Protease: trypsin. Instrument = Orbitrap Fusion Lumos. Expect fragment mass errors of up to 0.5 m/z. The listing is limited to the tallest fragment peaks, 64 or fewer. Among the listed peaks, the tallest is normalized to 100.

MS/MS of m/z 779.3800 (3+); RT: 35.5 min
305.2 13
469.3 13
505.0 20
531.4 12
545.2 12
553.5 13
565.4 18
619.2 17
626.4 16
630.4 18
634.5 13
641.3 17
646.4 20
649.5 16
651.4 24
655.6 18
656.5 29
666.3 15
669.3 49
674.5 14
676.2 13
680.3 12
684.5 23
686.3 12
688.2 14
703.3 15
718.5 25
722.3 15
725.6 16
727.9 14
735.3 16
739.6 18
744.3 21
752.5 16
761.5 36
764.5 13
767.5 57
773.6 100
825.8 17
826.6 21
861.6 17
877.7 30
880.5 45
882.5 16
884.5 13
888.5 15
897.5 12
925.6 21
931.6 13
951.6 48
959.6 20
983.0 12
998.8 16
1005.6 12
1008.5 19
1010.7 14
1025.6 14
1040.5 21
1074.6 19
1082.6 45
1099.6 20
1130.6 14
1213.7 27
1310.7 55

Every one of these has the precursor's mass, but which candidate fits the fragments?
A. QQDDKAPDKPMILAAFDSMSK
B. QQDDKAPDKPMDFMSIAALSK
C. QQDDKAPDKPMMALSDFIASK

C, sequence QQDDKAPDKPMMALSDFIASK.

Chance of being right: 0.99
Identified fragments: 305.2 (y3), 565.4 (y5), 767.5 (y7), 880.5 (y8), 951.6 (y9), 1082.6 (y10), 1213.7 (y11), 1310.7 (y12), 861.6 (y16++), 925.6 (y17++), 983.0 (y18++), 1040.5 (y19++), 686.3 (b6), 669.3 (b6-NH3), 1008.5 (b9-H2O), 684.5 (b12-H2O++), 773.6 (p-H2O+++)